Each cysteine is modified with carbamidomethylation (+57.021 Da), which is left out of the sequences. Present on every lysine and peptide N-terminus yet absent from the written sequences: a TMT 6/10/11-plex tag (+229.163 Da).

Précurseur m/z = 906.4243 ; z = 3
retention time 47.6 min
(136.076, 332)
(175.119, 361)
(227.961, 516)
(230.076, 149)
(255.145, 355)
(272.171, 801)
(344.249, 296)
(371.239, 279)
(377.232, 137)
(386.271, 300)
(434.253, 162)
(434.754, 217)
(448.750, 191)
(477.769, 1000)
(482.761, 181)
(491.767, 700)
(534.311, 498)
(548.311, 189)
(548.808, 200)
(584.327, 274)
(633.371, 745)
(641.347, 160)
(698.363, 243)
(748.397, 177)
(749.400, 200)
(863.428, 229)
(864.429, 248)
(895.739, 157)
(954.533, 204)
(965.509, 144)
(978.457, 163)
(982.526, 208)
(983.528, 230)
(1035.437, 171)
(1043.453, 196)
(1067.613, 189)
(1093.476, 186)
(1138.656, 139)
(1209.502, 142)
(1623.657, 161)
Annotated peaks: y2+ = 272.171; y5+ = 633.371; b7++ = 491.767; y1+ = 175.119; y2-NH3+ = 255.145; immonium Y = 136.076; b1+ = 386.271; y3+ = 371.239; y7+ isotope = 864.429; b11++ = 698.363; b7+ isotope = 983.528; y7+ = 863.428; b7+ = 982.526; a7+ = 954.533; b8++ isotope = 548.808; b8++ = 548.311; y9+ = 1093.476; b7-H2O++ = 482.761; y6+ = 748.397; y8+ = 978.457; int. ND = 230.076
Possible peptides:
- RPPSNNSIANDNDDDDDYVVPR (secure)
Modified residues: only the fixed ones | Calculated monoisotopic mass: 2716.2528 Da | Matched intensity: 57% | Bond coverage: 12 of 21 | Protein: BRWD3 (BRWD3, Q9VC96)

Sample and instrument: Organism: Drosophila melanogaster. Recorded for this sample: material: embryos; time: 18-24 h after egg laying; extract: anti-HA immunoprecipitation; mixed conditions: BRWD3-HA IP and Oregon-R control IP, 3 replicates each. Digestion enzyme: trypsin. Instrument: Orbitrap Fusion, HCD.